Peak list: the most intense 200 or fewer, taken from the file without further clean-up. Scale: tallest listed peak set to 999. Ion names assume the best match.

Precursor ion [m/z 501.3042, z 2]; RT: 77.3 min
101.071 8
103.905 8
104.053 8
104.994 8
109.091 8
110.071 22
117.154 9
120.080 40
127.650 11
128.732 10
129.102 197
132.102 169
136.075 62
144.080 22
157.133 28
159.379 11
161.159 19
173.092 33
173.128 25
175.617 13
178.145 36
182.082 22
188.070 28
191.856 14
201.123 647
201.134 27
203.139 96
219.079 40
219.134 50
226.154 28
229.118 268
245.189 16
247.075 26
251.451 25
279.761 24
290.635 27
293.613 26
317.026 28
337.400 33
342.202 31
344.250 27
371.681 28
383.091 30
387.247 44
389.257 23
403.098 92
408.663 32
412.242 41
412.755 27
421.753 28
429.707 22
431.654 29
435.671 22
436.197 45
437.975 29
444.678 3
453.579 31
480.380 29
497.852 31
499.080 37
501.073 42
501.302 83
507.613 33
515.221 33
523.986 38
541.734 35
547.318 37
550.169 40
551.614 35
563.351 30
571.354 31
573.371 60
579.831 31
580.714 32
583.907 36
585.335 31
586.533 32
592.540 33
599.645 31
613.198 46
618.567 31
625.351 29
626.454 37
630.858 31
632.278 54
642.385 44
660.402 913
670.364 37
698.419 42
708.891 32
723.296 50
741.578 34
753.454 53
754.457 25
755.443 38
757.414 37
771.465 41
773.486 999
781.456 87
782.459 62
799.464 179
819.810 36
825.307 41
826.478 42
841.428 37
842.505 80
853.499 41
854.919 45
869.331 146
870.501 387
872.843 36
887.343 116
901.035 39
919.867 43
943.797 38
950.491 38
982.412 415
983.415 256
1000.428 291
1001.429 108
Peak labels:
| m/z | ion |
|---|---|
| 132.102 | y1 |
| 203.139 | y2 |
| 573.371 | y5 |
| 660.402 | y6 |
| 773.486 | y7 |
| 387.247 | y7++ |
| 229.118 | b2 |
| 342.202 | b3 |
| 585.335 | b5 |
| 698.419 | b6 |
| 799.464 | b7 |
| 870.501 | b8 |
| 781.456 | b7-H2O |
| 201.123 | a2 |
| 842.505 | a8 |
| 501.302 | precursor++ |
| 173.092 | internal-TA |
| 782.459 | b7-H2O isotope |
Call: DLISRLTAI [99%]
Mass error: +2.1 ppm; Matched intensity: 48%; Protein's organism: Homo sapiens; Neutral mass: 1000.594 Da; Order not fixed by the main ion series: D1-L2

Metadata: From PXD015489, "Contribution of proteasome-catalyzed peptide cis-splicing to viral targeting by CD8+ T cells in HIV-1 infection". The material is from Homo sapiens. Recorded for this sample: strain: C8166; material: T cell line cells; treatment: uninfected; extract: HLA class I-bound peptides (W6/32 immunoprecipitation). No protease step here; the peptides were measured undigested. The instrument was Orbitrap Fusion Lumos.